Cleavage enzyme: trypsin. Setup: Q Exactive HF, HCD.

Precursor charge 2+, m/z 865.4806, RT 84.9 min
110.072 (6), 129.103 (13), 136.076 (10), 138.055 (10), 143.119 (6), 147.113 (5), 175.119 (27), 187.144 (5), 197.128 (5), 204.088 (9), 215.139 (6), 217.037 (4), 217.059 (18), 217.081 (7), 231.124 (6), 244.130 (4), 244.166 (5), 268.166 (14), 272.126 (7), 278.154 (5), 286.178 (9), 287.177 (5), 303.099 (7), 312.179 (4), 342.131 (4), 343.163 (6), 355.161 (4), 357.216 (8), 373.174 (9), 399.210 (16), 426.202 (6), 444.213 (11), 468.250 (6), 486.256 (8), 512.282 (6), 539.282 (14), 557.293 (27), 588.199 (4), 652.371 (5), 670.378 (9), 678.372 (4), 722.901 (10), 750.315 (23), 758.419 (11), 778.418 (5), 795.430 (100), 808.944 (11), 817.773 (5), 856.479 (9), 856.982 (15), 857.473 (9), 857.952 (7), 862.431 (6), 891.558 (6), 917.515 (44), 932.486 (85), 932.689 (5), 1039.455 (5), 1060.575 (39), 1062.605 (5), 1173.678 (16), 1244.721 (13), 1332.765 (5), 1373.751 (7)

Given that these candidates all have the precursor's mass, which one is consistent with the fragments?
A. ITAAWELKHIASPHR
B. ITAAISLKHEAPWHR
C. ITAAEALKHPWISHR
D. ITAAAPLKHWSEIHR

Candidate C.

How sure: confident
Fragment assignments:
175.119	y1
312.179	y2
399.210	y3
795.430	y6
932.486	y7
1060.575	y8
1173.678	y9
1244.721	y10
1373.751	y11
722.901	y12^2+
758.419	y13^2+
808.944	y14^2+
215.139	b2
286.178	b3
357.216	b4
486.256	b5
557.293	b6
670.378	b7
778.418	b14^2+
678.372	y11-H2O^2+
197.128	b2-H2O
268.166	b3-H2O
468.250	b5-H2O
539.282	b6-H2O
652.371	b7-H2O
917.515	b9-H2O
187.144	a2
856.479	parent-H2O^2+
856.982	parent-NH3^2+
244.130	internal-TAA
272.126	internal-AAE
343.163	internal-AAEA
373.174	internal-TAAE
110.072	imm H